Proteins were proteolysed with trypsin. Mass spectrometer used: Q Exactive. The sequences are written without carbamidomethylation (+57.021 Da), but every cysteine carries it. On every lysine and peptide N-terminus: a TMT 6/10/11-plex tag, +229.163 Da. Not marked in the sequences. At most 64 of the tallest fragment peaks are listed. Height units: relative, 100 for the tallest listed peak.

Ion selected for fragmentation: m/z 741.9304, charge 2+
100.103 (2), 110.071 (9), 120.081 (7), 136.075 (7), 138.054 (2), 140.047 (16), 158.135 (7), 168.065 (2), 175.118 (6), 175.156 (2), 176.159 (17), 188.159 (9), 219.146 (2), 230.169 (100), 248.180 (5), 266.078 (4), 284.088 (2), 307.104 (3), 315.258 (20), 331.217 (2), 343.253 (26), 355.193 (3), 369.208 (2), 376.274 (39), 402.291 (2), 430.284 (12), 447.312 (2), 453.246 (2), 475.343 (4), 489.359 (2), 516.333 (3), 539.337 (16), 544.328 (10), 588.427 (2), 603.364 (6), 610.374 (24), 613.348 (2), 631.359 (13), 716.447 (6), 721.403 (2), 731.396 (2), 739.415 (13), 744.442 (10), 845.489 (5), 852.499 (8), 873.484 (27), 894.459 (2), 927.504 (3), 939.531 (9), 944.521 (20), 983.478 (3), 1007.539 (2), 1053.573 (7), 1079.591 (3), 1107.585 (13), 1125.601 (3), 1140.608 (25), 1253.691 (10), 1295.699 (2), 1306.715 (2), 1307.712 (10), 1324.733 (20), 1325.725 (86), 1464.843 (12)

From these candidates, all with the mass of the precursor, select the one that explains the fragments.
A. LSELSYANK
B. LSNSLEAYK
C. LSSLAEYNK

Selected: B, LSNSLEAYK. The matched b and y ions number 6 for A, 16 for B and 6 for C.

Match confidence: 99%
Assigned peaks: 136.075 = immonium Y, 230.169 = tag ion, 315.258 = a1, 343.253 = b1, 376.274 = y1, 402.291 = a2, 430.284 = b2, 516.333 = a3, 539.337 = y2, 544.328 = b3, 603.364 = a4, 610.374 = y3, 613.348 = b4-H2O, 631.359 = b4, 716.447 = a5, 721.403 = y4-H2O, 739.415 = y4, 744.442 = b5, 845.489 = a6, 852.499 = y5, 873.484 = b6, 939.531 = y6, 944.521 = b7, 1053.573 = y7, 1079.591 = a8, 1107.585 = b8, 1140.608 = y8